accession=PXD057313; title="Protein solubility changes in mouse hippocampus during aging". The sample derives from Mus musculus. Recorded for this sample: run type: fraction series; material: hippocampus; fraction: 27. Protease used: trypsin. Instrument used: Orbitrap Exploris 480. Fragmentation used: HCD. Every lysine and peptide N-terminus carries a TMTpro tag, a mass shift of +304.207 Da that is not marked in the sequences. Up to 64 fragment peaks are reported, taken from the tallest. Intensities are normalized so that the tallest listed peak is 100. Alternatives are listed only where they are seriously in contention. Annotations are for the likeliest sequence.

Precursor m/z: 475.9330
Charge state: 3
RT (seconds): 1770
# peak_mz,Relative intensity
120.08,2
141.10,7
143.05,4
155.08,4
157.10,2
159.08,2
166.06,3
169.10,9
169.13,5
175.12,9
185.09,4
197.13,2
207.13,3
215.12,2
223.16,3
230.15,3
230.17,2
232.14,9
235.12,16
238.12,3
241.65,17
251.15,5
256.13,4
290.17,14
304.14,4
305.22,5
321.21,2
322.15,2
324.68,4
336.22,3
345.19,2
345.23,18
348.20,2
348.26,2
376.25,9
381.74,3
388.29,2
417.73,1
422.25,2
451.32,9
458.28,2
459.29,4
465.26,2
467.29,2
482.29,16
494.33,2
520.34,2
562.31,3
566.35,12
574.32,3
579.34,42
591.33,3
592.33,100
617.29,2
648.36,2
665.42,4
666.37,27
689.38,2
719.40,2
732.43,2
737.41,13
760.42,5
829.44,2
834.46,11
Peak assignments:
y1: 175.12
y2: 232.14
y3: 345.23
y4: 482.29
y4 2+: 241.65
y5: 579.34
y5 2+: 290.17
y6: 666.37
y7: 737.41
y8: 834.46
y8 2+: 417.73
b1: 376.25
b3: 592.33
b4: 689.38
b5: 760.42
y2-NH3: 215.12
y4-NH3: 465.26
y5-NH3: 562.31
y6-H2O: 648.36
y6-H2O 2+: 324.68
y7-H2O: 719.40
b2-H2O: 459.29
b3-H2O: 574.32
b6-H2O: 829.44
a1: 348.26
a5: 732.43
PA-CO internal: 141.10
SP-CO internal: 157.10
AS internal: 159.08
PA internal: 169.10
SP internal: 185.09
PH-CO internal: 207.13
HI-CO internal: 223.16
PH internal: 235.12
PAS-H2O internal: 238.12
HI internal: 251.15
PAS internal: 256.13
SPH-H2O internal: 304.14
SPH internal: 322.15
PHI internal: 348.20
whole tag: 305.22
First choice: ATDPASPHIGR
Confidence: 0.99
Molecular formula: C55[13C]7H101N17[15N]2O19 | Calculated monoisotopic mass: 1424.7697 Da | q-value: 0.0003 | Organism: Mus musculus | Precursor neutral mass: 1424.777 Da